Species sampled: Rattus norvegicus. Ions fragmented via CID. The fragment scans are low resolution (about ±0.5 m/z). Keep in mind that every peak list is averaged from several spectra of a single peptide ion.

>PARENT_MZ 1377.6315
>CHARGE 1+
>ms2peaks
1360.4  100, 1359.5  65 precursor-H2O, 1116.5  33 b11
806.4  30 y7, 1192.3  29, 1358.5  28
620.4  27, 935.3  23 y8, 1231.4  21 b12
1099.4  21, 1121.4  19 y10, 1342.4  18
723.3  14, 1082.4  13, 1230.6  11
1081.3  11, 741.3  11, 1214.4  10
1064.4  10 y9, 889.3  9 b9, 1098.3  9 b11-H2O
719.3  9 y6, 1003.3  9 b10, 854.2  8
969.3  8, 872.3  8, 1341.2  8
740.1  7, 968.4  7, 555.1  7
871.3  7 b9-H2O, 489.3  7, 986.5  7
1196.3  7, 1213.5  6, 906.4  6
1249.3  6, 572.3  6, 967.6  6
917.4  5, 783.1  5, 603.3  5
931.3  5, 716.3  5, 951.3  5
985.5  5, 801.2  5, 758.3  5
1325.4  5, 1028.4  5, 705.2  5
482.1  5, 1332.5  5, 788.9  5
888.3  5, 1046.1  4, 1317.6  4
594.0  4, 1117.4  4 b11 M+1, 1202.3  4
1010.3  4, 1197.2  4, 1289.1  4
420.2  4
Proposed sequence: ANAGEESVMNLDK
Match probability: 99%
Formula: C55H92N16O23S
Matched intensity: 33%
Bonds covered: 9 of 12
Protein match: Succinate dehydrogenase [ubiquinone] flavoprotein subunit, mitochondrial (Sdha, Q920L2)
Taxon: Rattus norvegicus
Residues whose order the peaks leave open: A1-A3, V8-M9